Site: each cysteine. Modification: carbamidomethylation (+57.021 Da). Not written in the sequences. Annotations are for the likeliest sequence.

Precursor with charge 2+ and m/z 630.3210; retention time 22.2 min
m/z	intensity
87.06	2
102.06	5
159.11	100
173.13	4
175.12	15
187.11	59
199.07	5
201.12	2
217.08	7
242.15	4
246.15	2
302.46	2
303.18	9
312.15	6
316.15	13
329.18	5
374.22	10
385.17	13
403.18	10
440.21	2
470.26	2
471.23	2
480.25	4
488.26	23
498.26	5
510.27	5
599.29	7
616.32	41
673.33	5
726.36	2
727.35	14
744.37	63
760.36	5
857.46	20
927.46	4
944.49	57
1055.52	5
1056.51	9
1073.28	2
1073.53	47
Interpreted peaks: y1 +R = 175.12, y2 +Q = 303.18, y3 +A = 374.22, y4 +N = 488.26, y5 +Q = 616.32, y6 +Q = 744.37, y7 +L = 857.46, y8 +S = 944.49, y9 +E = 1073.53, b2 +SV = 187.11, b3 +E = 316.15, b4 +S = 403.18, y4-17 = 471.23, y5-17 = 599.29, y6-17 = 727.35, y8-17 = 927.46, y9-18 = 1055.52, y9-17 = 1056.51, b4-18 = 385.17, b5-18 = 498.26, a2 = 159.11, internal SL-28 = 173.13, internal ES-18 = 199.07, internal SL = 201.12, internal ES = 217.08, internal LQ = 242.15, internal SLQ = 329.18, Imm-N = 87.06, Imm-E = 102.06
First choice: SVESLQQNAQR
Estimated confidence: 0.99
Elemental formula: C50H86N18O20
Calculated monoisotopic mass: 1258.6266 Da
Mass error: +0.7 ppm
Bonds covered: 9 of 10
Source protein: 60S ribosomal protein L13 (100116342, K7IV97)
Position in protein: 104-114
Order taken from the database: S1-V2

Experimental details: The sample under study is from Nasonia vitripennis. For digestion, trypsin was used. Spectrometer: Q Exactive HF.